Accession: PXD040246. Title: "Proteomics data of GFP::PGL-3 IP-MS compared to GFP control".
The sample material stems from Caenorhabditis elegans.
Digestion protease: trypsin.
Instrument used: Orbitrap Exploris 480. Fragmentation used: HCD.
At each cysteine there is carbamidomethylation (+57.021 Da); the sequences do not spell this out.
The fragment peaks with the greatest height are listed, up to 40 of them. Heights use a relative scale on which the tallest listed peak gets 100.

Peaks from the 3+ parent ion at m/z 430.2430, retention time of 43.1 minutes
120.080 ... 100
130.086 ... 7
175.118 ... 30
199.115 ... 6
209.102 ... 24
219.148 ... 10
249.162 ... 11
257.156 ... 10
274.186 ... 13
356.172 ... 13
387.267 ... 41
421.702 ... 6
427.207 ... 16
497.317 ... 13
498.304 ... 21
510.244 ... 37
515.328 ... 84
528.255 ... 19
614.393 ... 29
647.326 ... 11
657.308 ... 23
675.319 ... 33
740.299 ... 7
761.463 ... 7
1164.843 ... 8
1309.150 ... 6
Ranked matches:
1. HAFATFVQIVR (confidence 99%)
Modifications: none | Elemental formula: C61H93N17O14 | Calculated mass: 1287.7088 Da | Precursor mass error: -1.3 ppm | Intensity explained: 90% | Cleavages seen: 9 of 10 | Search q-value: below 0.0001 | Protein match: EIF3k (CELE_T16G1.9, Q9U367) | Location: 386-396 | Protein's organism: Caenorhabditis elegans | Measured neutral mass: 1287.707 Da
Matched peaks: 120.08 (imm(F)); 175.12 (y1); 209.10 (b2); 257.16 (y2-17); 274.19 (y2); 356.17 (b3); 387.27 (y3); 427.21 (b4); 497.32 (y4-18); 498.30 (y4-17); 510.24 (b5-18); 515.33 (y4); 528.26 (b5); 614.39 (y5); 647.33 (a6); 657.31 (b6-18); 675.32 (b6); 761.46 (y6)